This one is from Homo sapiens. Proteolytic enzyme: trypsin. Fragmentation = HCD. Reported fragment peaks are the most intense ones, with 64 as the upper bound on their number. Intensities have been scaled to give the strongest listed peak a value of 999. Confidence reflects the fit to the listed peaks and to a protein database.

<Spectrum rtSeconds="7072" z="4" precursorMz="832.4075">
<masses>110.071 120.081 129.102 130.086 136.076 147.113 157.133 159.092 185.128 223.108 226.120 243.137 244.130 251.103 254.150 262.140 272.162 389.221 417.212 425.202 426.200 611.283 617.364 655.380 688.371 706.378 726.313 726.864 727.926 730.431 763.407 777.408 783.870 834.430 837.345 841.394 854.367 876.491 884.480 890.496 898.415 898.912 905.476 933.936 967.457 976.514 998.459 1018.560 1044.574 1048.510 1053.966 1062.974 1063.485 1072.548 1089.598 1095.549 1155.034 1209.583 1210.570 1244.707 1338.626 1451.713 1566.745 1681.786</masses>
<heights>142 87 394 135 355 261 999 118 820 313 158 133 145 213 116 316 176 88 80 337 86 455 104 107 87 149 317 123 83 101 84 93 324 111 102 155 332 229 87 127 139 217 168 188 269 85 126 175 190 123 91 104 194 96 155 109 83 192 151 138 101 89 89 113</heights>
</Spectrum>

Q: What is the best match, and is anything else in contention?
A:
1) LASYLDKVQALEEANN[Deamidated]DLENKIQDWYDK - fairly high, 95%

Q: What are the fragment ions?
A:
y1-H2O: 129.102
y1-NH3: 130.086
imm(Y): 136.076
y1: 147.113
a2: 157.133
imm(W): 159.092
b2: 185.128
int SY-CO: 223.108
int LE: 243.137
y2-H2O: 244.130
int SY: 251.103
b3-H2O: 254.150
y2: 262.140
b3: 272.162
b4-H2O: 417.212
y3: 425.202
y4: 611.283
y5: 726.313
y12^2: 783.870
y6-NH3: 837.345
y13^2: 841.394
y6: 854.367
b8: 890.496
y14^2: 898.415
y14^2+i: 898.912
y15^2: 933.936
y7: 967.457
y16^2: 998.459
b9: 1018.560
y17-H2O^2: 1053.966
y17^2: 1062.974
b10-NH3: 1072.548
b10: 1089.598
y8: 1095.549
y19^2: 1155.034
y9: 1209.583
y20-NH3^2: 1210.570
y10: 1338.626
y11: 1451.713
y12: 1566.745
y13: 1681.786